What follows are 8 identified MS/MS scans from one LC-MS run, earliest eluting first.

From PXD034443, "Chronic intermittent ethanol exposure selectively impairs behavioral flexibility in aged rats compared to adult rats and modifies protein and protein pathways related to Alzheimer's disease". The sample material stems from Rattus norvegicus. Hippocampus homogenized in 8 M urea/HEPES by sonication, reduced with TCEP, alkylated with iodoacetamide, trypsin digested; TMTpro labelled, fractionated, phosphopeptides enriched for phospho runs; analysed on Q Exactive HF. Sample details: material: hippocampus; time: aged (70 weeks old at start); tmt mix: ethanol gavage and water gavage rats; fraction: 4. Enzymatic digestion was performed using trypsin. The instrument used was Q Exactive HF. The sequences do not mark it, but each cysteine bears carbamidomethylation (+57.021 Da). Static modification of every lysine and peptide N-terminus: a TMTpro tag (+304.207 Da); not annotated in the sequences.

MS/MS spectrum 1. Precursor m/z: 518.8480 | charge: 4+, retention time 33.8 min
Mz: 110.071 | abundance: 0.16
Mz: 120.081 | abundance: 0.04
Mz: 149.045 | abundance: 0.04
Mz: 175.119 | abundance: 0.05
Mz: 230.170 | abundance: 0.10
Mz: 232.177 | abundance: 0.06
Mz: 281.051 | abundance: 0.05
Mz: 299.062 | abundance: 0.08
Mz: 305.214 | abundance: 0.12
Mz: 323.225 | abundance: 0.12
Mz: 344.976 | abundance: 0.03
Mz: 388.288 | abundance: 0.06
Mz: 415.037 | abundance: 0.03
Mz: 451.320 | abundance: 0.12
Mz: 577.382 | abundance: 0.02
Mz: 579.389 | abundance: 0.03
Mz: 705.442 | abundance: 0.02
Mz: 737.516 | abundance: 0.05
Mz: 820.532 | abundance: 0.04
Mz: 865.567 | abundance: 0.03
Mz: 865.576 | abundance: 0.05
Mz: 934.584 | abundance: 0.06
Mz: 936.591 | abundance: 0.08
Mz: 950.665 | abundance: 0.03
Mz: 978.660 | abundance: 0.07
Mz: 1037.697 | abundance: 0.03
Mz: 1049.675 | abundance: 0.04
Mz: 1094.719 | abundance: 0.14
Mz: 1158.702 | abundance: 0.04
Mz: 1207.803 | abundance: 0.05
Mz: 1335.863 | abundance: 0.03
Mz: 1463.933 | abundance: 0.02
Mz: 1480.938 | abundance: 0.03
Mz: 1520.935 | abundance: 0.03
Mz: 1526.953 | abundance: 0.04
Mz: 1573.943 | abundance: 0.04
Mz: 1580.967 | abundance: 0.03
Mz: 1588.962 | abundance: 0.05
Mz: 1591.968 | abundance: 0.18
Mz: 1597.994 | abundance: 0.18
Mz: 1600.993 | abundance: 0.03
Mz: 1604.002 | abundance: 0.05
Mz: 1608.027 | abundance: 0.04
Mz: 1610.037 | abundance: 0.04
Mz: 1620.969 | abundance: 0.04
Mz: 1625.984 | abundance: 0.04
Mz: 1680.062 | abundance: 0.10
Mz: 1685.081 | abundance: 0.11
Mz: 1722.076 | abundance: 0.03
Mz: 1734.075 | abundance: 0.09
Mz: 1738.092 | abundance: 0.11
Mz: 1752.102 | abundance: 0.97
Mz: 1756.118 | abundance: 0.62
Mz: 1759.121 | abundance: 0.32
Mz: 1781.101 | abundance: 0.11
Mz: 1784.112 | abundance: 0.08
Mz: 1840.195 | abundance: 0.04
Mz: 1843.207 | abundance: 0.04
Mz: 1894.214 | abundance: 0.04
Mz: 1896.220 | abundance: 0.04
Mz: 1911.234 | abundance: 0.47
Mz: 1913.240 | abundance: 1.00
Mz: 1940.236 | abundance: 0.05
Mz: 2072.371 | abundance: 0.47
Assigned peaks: 451.320 y1 +K, 1037.697 y4 +PGK, 1094.719 y5 +G, 1207.803 y6 +L, 1335.863 y7 +Q, 737.516 b1 +K, 865.576 b2 +Q, 978.660 b3 +L, 950.665 a3, 2072.371 precursor, 305.214 whole tag
Top hit: KQLGPGKK 0.90
Bond coverage: 5 of 7 | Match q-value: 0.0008

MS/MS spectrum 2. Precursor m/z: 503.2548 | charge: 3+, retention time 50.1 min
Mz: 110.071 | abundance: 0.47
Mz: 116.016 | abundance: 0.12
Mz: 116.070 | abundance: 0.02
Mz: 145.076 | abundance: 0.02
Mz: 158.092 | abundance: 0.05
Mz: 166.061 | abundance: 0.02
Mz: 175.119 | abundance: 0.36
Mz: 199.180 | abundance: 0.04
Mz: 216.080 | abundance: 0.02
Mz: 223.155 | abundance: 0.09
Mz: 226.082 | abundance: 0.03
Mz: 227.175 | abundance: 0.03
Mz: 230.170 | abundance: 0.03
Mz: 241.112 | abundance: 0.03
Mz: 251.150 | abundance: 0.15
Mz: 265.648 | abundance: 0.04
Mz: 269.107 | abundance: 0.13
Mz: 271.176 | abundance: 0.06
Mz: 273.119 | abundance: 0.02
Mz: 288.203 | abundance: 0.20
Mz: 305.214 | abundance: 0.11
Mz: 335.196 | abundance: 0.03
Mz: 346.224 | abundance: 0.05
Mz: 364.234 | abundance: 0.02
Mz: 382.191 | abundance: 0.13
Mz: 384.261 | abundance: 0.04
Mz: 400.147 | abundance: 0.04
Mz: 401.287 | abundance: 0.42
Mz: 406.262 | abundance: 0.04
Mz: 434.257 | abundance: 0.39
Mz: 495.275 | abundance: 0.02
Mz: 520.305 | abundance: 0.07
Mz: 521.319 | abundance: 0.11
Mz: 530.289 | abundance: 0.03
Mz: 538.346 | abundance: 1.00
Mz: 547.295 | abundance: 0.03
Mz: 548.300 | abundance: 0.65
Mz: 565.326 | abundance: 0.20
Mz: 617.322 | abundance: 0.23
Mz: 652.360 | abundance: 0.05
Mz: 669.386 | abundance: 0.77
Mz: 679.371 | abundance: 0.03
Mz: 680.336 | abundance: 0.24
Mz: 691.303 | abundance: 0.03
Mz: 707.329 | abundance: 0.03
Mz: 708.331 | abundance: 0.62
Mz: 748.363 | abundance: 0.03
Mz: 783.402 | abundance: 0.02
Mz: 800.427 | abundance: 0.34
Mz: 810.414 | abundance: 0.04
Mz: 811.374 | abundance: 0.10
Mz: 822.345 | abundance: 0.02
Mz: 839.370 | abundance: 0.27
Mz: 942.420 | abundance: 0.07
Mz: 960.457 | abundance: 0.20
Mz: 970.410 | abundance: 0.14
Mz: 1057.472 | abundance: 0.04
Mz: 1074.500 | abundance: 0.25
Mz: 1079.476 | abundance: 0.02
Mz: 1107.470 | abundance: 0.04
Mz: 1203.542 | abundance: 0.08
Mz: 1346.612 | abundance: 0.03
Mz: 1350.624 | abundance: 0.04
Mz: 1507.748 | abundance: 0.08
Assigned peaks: 175.119 y1 +R, 288.203 y2 +L, 401.287 y3 +L, 538.346 y4 +H, 669.386 y5 +M, 335.196 y5 2+, 800.427 y6 +M, 960.457 y7 +C, 1074.500 y8 +N, 434.257 b1 +E, 548.300 b2 +N, 708.331 b3 +C, 839.370 b4 +M, 970.410 b5 +M, 1107.470 b6 +H, 158.092 y1-NH3, 271.176 y2-NH3, 384.261 y3-NH3, 521.319 y4-NH3, 652.360 y5-NH3, 783.402 y6-NH3, 1057.472 y8-NH3, 530.289 b2-H2O, 691.303 b3-NH3, 822.345 b4-NH3, 406.262 a1, 520.305 a2, 680.336 a3, 811.374 a4, 942.420 a5, 1079.476 a6, 1507.748 precursor, 199.180 internal LL-CO, 223.155 internal HL-CO, 227.175 internal LL, 241.112 internal MH-CO, 251.150 internal HL, 269.107 internal MH, 364.234 internal HLL, 382.191 internal MHL, 400.147 internal MMH, 495.275 internal MHLL, 110.071 imm. H, 305.214 whole tag
Top hit: ENCMMHLLR 0.99
Bond coverage: 8 of 8 | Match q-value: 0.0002 | Taxon: Rattus norvegicus

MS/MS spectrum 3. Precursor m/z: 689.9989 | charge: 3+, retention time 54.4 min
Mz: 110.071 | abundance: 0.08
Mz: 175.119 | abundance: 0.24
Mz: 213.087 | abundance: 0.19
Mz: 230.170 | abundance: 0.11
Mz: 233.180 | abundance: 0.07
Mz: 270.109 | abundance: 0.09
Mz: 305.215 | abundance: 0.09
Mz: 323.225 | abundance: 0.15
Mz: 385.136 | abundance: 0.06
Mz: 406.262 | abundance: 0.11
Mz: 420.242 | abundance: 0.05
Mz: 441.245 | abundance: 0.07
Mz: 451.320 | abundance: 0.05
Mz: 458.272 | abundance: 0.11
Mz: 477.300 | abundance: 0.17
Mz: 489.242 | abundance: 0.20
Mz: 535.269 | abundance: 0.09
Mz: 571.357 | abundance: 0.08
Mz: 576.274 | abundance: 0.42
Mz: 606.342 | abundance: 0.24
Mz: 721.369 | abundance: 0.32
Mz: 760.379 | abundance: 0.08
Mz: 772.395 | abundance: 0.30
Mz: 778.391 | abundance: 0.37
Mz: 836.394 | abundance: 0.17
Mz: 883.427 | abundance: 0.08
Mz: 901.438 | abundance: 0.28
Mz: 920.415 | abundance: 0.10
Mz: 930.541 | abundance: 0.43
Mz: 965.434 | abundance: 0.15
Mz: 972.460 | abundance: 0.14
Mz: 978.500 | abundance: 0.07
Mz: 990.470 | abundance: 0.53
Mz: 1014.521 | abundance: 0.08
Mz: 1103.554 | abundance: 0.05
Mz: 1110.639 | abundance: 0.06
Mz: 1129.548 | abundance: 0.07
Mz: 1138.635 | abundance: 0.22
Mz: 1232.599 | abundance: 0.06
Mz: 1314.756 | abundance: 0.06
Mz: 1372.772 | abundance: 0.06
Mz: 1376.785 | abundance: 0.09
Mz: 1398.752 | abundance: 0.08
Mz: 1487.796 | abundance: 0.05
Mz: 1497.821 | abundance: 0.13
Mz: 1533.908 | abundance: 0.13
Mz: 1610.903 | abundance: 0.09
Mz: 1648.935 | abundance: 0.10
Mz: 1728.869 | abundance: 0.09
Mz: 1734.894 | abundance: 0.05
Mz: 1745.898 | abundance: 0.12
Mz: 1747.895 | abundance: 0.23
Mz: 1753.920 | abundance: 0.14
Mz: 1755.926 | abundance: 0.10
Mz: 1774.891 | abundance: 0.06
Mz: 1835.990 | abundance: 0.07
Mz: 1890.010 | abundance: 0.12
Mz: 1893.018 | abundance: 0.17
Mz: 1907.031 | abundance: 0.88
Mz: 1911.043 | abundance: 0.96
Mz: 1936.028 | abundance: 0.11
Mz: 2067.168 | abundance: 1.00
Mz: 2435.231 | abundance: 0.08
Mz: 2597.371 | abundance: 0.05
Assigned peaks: 175.119 y1 +R, 489.242 y4 +GQE, 576.274 y5 +S, 836.394 y7 +M[Oxidation]L, 965.434 y8 +E, 406.262 b1 +T, 477.300 b2 +A, 606.342 b3 +E, 721.369 b4 +D, 778.391 b5 +G, 990.470 b7 +PD, 1103.554 b8 +L, 1232.599 b9 +E, 772.395 y7-CH4SO, 901.438 y8-CH4SO, 1014.521 y9-CH4SO, 1129.548 y10-CH4SO, 760.379 b5-H2O, 972.460 b7-H2O, 270.109 internal DGP, 385.136 internal DGPD, 305.215 whole tag
Top hit: TAEDGPDLEM[Oxidation]LSGQER 0.99
Bond coverage: 11 of 15 | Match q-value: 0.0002 | Taxon: Rattus norvegicus
Another precursor seems to contribute: DDNGKPYVLPSVR/3 at m/z 690.06, with 458.272 y4, 535.269 b2, 571.357 y5, 930.541 y8, 1138.635 b5, 1398.752 b7, 1497.821 b8, 1533.908 y11, 1610.903 b9, 1648.935 y12

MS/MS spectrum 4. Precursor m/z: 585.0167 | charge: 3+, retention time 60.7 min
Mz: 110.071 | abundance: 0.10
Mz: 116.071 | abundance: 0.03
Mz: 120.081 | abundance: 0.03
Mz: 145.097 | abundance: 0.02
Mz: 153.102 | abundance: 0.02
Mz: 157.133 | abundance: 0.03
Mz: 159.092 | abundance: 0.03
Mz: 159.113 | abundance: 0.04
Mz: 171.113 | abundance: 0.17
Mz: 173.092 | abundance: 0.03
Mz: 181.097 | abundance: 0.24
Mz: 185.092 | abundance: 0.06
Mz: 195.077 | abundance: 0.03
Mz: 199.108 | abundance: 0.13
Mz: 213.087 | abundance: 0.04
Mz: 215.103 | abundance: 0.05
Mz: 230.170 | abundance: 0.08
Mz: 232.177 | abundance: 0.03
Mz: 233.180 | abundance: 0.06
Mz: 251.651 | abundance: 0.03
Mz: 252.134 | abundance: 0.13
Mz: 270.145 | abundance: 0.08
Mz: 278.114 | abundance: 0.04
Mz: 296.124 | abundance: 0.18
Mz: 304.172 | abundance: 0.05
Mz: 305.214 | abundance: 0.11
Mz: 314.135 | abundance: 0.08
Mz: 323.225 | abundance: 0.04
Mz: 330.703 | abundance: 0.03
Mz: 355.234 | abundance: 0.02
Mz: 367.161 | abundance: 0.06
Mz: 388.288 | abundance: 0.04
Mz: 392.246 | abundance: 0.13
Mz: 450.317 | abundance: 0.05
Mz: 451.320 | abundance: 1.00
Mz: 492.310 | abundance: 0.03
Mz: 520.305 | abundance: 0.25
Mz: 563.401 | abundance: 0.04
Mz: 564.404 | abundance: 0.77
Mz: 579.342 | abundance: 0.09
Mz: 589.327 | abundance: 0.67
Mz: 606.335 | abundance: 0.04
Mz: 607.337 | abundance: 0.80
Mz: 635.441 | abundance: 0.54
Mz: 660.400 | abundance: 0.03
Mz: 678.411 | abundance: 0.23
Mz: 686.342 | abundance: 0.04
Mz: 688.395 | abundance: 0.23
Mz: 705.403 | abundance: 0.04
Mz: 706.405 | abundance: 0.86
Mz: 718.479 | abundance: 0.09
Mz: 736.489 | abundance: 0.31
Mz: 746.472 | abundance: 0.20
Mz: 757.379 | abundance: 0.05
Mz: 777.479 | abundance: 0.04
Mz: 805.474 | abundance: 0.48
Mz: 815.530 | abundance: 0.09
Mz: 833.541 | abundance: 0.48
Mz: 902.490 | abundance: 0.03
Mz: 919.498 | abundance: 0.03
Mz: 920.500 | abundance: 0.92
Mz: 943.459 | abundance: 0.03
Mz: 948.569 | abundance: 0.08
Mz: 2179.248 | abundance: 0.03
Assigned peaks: 451.320 y1 +K, 564.404 y2 +L, 635.441 y3 +A, 736.489 y4 +T, 833.541 y5 +P, 948.569 y6 +D, 392.246 b1 +S, 520.305 b2 +Q, 607.337 b3 +S, 706.405 b4 +V, 805.474 b5 +V, 920.500 b6 +D, 718.479 y4-H2O, 815.530 y5-H2O, 589.327 b3-H2O, 688.395 b4-H2O, 902.490 b6-H2O, 492.310 a2, 678.411 a4, 777.479 a5, 579.342 precursor-NH3 3+, 145.097 internal TA-CO, 171.113 internal PT-CO, 173.092 internal TA, 181.097 internal PT-H2O, 185.092 internal DP-CO, 199.108 internal PT, 213.087 internal DP, 215.103 internal VD, 252.134 internal PTA-H2O, 270.145 internal PTA, 296.124 internal DPT-H2O, 314.135 internal DPT, 305.214 whole tag
Top hit: SQSVVDPTALK 0.99
Bond coverage: 10 of 10 | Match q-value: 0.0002 | Taxon: Rattus norvegicus

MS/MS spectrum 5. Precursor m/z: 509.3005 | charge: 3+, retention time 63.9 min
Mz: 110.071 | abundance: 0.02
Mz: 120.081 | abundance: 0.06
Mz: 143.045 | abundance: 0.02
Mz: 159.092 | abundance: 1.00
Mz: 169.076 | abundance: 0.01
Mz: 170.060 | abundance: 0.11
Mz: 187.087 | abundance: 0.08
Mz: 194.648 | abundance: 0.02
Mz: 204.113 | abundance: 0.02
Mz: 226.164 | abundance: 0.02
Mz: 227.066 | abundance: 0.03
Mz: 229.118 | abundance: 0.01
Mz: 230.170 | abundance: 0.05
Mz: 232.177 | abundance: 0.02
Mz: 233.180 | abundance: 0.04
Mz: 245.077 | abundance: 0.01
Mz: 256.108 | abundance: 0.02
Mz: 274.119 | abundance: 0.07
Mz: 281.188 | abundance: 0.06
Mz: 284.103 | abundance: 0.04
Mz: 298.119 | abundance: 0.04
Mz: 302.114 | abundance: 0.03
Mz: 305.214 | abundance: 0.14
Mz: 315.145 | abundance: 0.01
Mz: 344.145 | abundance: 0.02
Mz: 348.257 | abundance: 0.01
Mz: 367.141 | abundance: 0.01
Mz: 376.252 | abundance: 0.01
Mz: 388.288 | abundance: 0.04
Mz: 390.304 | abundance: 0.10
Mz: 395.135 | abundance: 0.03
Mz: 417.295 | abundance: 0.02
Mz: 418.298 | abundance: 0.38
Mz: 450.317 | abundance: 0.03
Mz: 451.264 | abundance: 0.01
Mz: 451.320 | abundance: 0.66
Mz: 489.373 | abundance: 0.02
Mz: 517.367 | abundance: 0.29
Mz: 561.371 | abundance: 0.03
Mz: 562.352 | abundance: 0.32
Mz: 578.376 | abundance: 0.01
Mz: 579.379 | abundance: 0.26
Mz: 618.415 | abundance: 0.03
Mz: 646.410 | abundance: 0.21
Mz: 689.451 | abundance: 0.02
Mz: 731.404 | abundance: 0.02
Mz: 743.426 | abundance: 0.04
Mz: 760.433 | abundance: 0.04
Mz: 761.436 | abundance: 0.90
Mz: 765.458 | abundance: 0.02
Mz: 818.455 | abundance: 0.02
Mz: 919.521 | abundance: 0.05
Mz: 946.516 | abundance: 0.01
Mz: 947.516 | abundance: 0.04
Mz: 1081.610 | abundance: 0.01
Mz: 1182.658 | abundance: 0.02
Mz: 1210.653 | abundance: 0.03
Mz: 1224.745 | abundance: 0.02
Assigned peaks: 451.320 y1 +K, 226.164 y1 2+, 579.379 y2 +Q, 765.458 y3 +W, 418.298 b1 +I, 517.367 b2 +V, 646.410 b3 +E, 761.436 b4 +D, 947.516 b5 +W, 561.371 y2-H2O, 562.352 y2-NH3, 743.426 b4-H2O, 390.304 a1, 489.373 a2, 618.415 a3, 919.521 a5, 227.066 internal ED-H2O, 229.118 internal VE, 245.077 internal ED, 274.119 internal DW-CO, 302.114 internal DW, 315.145 internal WQ, 344.145 internal VED, 159.092 imm. W, 305.214 whole tag
Top hit: IVEDWQK 0.99
Bond coverage: 6 of 6 | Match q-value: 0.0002 | Taxon: Rattus norvegicus

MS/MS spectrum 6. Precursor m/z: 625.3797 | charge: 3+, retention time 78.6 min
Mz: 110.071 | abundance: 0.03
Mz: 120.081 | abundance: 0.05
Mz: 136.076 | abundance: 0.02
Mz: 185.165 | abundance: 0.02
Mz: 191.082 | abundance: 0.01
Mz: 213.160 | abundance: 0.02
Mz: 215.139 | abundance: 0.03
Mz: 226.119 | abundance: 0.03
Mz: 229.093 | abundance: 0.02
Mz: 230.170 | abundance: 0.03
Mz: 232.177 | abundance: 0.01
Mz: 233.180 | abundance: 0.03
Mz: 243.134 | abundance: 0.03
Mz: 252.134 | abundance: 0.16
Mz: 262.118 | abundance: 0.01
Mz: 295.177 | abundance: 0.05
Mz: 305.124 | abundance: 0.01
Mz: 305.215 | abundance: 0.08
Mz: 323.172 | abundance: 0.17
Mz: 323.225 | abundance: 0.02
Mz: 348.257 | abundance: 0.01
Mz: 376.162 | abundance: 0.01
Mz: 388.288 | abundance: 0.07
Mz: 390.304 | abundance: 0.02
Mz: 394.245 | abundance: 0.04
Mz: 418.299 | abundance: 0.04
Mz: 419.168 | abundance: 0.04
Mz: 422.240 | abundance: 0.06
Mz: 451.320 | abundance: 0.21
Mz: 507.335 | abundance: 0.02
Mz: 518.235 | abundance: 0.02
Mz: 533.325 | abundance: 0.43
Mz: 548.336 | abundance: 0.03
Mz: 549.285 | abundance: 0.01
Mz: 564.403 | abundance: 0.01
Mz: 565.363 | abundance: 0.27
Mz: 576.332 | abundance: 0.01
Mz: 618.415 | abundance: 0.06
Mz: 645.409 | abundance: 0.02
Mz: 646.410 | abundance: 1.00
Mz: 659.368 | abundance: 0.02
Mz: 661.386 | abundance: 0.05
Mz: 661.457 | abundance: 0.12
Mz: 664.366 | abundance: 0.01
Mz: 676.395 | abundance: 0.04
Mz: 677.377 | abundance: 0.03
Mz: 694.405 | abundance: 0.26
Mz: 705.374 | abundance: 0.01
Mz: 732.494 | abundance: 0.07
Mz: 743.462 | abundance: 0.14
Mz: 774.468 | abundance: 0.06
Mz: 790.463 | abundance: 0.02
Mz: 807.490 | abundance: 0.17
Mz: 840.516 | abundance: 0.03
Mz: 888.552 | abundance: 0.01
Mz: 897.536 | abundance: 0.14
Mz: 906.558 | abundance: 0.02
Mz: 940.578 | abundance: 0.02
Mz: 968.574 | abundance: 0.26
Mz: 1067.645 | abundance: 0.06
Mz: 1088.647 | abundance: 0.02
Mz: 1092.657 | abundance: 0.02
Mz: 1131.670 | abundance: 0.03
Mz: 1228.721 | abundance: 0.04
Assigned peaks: 451.320 y1 +K, 565.363 y2 +N, 694.405 y3 +E, 807.490 y4 +L, 906.558 y5 +V, 1131.670 y8 +PGA, 1228.721 y9 +P, 418.299 b1 +I, 533.325 b2 +D, 646.410 b3 +I, 743.462 b4 +P, 840.516 b5 +P, 897.536 b6 +G, 968.574 b7 +A, 1067.645 b8 +V, 548.336 y2-NH3, 676.395 y3-H2O, 677.377 y3-NH3, 790.463 y4-NH3, 888.552 y5-H2O, 390.304 a1, 618.415 a3, 940.578 a7, 185.165 internal VL-CO, 213.160 internal VL, 215.139 internal LE-CO, 226.119 internal PGA, 243.134 internal LE, 252.134 internal PPG, 323.172 internal PPGA, 422.240 internal PPGAV, 305.215 whole tag
Top hit: IDIPPGAVLENK 0.99
Bond coverage: 11 of 11 | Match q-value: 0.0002 | Taxon: Rattus norvegicus

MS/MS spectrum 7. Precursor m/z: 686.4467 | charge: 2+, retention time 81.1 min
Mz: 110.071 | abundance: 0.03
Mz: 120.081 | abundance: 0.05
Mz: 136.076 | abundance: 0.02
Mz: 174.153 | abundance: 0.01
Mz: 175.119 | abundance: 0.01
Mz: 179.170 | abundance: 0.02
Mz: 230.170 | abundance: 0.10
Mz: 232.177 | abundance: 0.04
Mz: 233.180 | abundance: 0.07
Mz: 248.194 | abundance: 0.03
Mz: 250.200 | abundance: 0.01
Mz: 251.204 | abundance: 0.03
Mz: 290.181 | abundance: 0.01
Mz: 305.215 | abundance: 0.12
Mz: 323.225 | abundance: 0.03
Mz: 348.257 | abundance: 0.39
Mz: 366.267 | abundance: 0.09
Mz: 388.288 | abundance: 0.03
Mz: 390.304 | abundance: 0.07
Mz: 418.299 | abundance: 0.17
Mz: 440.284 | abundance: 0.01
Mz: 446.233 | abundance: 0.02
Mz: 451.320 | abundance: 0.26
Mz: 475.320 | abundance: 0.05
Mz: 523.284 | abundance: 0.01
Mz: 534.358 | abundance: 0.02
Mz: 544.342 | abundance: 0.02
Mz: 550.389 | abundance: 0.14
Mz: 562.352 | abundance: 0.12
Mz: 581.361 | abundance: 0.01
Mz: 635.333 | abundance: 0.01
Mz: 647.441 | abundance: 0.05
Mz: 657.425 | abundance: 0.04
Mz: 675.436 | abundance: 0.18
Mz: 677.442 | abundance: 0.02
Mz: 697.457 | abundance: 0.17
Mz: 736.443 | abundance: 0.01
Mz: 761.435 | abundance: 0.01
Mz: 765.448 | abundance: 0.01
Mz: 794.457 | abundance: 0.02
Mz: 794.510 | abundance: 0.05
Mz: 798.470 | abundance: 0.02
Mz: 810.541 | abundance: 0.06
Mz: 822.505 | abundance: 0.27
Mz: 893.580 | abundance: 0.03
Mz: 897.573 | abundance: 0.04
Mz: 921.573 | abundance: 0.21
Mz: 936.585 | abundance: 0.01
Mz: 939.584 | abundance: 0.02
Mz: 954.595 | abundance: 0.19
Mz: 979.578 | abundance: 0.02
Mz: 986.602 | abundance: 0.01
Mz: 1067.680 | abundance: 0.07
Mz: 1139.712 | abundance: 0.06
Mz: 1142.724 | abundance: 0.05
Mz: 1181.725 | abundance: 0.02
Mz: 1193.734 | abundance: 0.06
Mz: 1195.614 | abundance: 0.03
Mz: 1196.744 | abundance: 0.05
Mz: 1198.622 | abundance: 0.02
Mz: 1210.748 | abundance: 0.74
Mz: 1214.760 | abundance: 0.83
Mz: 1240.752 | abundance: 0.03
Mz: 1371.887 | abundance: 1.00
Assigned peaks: 451.320 y1 +K, 550.389 y2 +V, 697.457 y3 +F, 810.541 y4 +L, 897.573 y5 +S, 954.595 y6 +G, 418.299 b1 +L, 475.320 b2 +G, 562.352 b3 +S, 675.436 b4 +L, 822.505 b5 +F, 921.573 b6 +V, 440.284 y5-H2O 2+, 936.585 y6-H2O, 544.342 b3-H2O, 657.425 b4-H2O, 390.304 a1, 534.358 a3, 647.441 a4, 794.510 a5, 893.580 a6, 677.442 precursor-H2O 2+, 1371.887 precursor, 120.081 imm. F, 305.215 whole tag
Top hit: LGSLFVK 0.99
Bond coverage: 6 of 6 | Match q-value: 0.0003

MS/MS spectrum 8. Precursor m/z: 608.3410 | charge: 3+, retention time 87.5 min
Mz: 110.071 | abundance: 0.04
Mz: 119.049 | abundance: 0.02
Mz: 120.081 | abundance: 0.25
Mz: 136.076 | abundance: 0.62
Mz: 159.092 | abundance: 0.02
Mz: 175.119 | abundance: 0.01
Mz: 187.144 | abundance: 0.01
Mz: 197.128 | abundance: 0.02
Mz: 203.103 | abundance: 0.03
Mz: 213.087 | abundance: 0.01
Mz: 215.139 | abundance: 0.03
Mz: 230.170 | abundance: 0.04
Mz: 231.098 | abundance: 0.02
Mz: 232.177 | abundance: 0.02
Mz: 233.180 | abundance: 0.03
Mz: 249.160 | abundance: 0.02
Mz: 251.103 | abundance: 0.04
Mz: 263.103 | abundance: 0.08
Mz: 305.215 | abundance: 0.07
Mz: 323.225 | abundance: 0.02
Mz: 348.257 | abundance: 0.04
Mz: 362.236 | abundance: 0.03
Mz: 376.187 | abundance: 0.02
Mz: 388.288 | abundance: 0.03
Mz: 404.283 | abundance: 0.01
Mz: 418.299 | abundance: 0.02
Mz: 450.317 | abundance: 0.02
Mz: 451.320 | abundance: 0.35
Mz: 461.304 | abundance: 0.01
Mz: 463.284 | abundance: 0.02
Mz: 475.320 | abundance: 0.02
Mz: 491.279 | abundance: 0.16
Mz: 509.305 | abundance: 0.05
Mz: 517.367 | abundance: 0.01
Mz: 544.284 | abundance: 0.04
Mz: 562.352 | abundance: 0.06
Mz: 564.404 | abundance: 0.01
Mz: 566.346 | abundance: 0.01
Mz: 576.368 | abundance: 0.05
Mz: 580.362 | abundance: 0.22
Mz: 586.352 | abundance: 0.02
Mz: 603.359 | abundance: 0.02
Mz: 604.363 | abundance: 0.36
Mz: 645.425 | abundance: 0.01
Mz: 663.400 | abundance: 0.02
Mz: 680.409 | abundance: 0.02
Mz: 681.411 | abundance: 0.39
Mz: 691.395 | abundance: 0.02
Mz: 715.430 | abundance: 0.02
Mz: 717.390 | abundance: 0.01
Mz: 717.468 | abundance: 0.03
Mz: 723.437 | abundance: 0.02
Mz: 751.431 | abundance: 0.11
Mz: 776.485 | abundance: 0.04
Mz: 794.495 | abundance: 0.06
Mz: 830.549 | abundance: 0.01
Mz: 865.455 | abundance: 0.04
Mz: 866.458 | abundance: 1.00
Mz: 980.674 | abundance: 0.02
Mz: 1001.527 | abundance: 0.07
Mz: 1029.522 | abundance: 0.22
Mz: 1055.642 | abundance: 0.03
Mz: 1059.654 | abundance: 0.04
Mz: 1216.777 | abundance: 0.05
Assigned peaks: 451.320 y1 +K, 580.362 y2 +E, 681.411 y3 +T, 794.495 y4 +L, 362.236 b1 +G, 491.279 b2 +E, 604.363 b3 +L, 751.431 b4 +F, 866.458 b5 +D, 1029.522 b6 +Y, 562.352 y2-H2O, 663.400 y3-H2O, 776.485 y4-H2O, 586.352 b3-H2O, 463.284 a2, 576.368 a3, 723.437 a4, 1001.527 a6, 187.144 internal LT-CO, 197.128 internal LT-H2O, 203.103 internal TE-CO, 213.087 internal TE-H2O, 215.139 internal LT, 231.098 internal TE, 263.103 internal FD, 376.187 internal LFD, 120.081 imm. F, 136.076 imm. Y, 305.215 whole tag
Top hit: GELFDYLTEK 0.99
Bond coverage: 9 of 9 | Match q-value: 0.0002